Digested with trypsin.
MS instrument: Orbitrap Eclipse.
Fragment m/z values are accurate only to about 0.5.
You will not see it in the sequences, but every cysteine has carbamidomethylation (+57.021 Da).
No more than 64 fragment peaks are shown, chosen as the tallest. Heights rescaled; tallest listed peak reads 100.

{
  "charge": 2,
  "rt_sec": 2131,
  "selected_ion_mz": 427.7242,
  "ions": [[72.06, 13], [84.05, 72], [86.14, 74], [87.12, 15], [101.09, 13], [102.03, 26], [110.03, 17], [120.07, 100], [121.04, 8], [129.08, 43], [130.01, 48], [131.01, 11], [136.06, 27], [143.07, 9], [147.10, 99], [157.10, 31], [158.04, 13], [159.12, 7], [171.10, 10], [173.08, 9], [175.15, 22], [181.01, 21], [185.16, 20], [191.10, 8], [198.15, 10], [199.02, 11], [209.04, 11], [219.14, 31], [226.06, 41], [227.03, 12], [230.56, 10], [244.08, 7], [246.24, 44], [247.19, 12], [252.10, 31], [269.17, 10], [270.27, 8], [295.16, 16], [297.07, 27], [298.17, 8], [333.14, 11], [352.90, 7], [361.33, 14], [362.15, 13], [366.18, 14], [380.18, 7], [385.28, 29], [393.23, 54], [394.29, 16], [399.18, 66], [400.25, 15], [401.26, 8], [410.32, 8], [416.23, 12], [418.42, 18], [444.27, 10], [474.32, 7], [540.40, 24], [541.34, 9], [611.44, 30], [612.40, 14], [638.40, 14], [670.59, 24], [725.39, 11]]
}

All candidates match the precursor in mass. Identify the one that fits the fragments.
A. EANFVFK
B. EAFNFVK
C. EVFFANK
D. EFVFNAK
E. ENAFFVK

E - ENAFFVK. The b and y ions that match come to 5 for A, 4 for B, 2 for C, 2 for D and 8 for E.

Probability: 99%
Peak assignments: 147.10 y1 +K, 246.24 y2 +V, 393.23 y3 +F, 540.40 y4 +F, 611.44 y5 +A, 725.39 y6 +N, 244.08 b2 +EN, 129.08 y1-H2O, 226.06 b2-H2O, 297.07 b3-H2O, 444.27 b4-H2O, 102.03 a1, 72.06 V immonium, 120.07 F immonium, 394.29 y3 M+1, 541.34 y4 M+1, 612.40 y5 M+1